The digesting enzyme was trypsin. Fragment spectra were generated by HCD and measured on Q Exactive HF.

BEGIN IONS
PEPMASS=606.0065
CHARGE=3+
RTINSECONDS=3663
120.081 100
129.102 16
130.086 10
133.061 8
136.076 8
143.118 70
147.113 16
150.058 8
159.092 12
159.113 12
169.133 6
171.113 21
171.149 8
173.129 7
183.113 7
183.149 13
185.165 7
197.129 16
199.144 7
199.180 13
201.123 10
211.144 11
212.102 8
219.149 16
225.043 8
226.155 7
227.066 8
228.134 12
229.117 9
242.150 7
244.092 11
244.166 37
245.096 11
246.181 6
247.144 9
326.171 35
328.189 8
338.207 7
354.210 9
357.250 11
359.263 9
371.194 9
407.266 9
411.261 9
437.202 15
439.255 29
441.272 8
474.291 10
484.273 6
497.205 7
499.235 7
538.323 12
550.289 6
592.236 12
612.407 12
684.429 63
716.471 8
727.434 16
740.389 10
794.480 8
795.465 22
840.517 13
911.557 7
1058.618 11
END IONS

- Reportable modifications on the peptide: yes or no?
  The answer is no.

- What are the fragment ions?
  - 147.113: y1
- 246.181: y2
- 359.263: y3
- 474.291: y4
- 684.429: y6
- 911.557: y8
- 1058.618: y9
- 171.113: b2
- 242.150: b3
- 129.102: y1-H2O
- 130.086: y1-NH3
- 794.480: y7-H2O
- 795.465: y7-NH3
- 143.118: a2
- 173.129: internal-TV-CO
- 183.113: internal-TV-H2O
- 183.149: internal-PL-CO
- 201.123: internal-TV
- 211.144: internal-PL
- 219.149: internal-VF-CO
- 228.134: internal-VQ
- 229.117: internal-LD
- 247.144: internal-VF
- 326.171: internal-PLD
- 328.189: internal-DLV
- 439.255: internal-PLDL
- 441.272: internal-LDLV
- 538.323: internal-PLDLV
- 120.081: imm(F)

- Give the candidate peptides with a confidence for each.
  GLAGMGATVFVQPLDLVK [firm, 99%]

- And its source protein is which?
  Mitochondrial 2-oxoglutarate/malate carrier protein (Slc25a11, Q9CR62), residues 29 to 46.

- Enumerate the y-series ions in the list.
  y1, y2, y3, y4, y6, y8 and y9.

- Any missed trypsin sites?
  No missed sites.

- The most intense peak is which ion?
  The signal at m/z 120.081 is annotated imm(F): the immonium ion of phenylalanine.